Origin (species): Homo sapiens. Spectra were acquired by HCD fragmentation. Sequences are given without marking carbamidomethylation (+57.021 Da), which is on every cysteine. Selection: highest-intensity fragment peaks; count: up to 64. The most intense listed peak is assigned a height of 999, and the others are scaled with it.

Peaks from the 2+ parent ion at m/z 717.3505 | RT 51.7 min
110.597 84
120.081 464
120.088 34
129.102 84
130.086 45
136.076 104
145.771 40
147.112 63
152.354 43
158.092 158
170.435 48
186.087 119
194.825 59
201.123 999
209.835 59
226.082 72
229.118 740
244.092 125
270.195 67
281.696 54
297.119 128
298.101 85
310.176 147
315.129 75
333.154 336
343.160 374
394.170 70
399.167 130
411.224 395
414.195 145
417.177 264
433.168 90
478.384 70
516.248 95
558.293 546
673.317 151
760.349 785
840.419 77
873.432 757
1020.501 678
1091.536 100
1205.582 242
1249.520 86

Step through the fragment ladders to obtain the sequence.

Precursor (2+) at m/z 717.3505: neutral mass 1432.686 Da.

The y series goes from the C-terminus, and its starting value is water plus a proton (19.018):
y1 147.112: +128.094 = K
y2 310.176: +163.064 = Y
y3 411.224: +101.048 = T
y4 558.293: +147.069 = F
y5 673.317: +115.024 = D
y6 760.349: +87.032 = S
y7 873.432: +113.083 = L/I
y8 1020.501: +147.069 = F
y9 1091.536: +71.035 = A
y10 1205.582: +114.046 = N
Last y -> MH+ (whole peptide): 228.11 = a gap that fits D + L/I, or E + V, or M + P (order open)

In the b series, reading runs from the N-terminus and begins at a proton (1.007):
b2 229.118: +228.111 = a gap that fits D + L/I, or E + V, or M + P (order open)
b3 343.160: +114.042 = N
b4 414.195: +71.035 = A

What the steps support is [228.111 Da]NAFLSDFTYK; they leave the rest open. I and L are not distinguished.

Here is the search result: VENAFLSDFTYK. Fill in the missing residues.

VE weighs 228.111, for the gap of 228.111.
Its calculated mass is 1432.687 Da, and the precursor gives 1432.686.

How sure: 0.99
Annotated peaks:
m/z 120.08: imm F
m/z 129.10: y1-18
m/z 130.09: y1-17
m/z 136.08: imm Y
m/z 147.11: y1
m/z 158.09: int. NA-28
m/z 186.09: int. NA
m/z 201.12: a2
m/z 226.08: int. EN-18
m/z 229.12: b2
m/z 244.09: int. EN
m/z 297.12: int. ENA-18
m/z 310.18: y2
m/z 315.13: int. ENA
m/z 333.15: int. NAF
m/z 343.16: b3
m/z 411.22: y3
m/z 414.20: b4
m/z 558.29: y4
m/z 673.32: y5
m/z 760.35: y6
m/z 873.43: y7
m/z 1020.50: y8
m/z 1091.54: y9
m/z 1205.58: y10